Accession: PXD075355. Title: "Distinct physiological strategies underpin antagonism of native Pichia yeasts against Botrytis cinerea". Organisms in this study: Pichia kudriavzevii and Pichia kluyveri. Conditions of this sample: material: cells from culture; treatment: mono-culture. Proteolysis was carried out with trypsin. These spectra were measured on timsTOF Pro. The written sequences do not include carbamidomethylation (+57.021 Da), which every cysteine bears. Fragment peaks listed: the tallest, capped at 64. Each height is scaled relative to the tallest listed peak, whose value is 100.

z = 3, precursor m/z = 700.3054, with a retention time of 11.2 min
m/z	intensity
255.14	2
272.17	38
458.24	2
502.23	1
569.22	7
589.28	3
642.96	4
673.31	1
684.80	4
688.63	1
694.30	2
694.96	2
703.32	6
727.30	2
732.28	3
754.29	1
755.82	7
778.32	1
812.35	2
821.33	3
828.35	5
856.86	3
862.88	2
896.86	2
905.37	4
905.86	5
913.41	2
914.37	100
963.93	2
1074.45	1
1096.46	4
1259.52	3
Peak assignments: 272.17 y2 +PR; 458.24 y4 +AD; 589.28 y5 +M; 703.32 y6 +N; 502.23 y8^2 +YH; 673.31 y11^2 +RGE; 812.35 y13^2 +YD; 862.88 y14^2 +T; 913.41 y15^2 +T; 963.93 y16^2 +T; 642.96 y16^3; 754.29 b7; 1096.46 b10 +RGE; 1259.52 b11 +Y; 755.82 b13^2 +HN; 821.33 b14^2 +M; 856.86 b15^2 +A; 914.37 b16^2 +D; 255.14 y2-17; 905.37 b16-18^2; 905.86 b16-17^2; 694.30 parent-18^3
First choice: GDTTTYDRGEYHNMADPR
Conf.: 99%
Error: +6.3 ppm
Intensity explained: 88%
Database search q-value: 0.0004
Observed mass: 2097.894 Da
Order not fixed by the main ion series: G1-D2, Y6-D7, R8-E10, P17-R18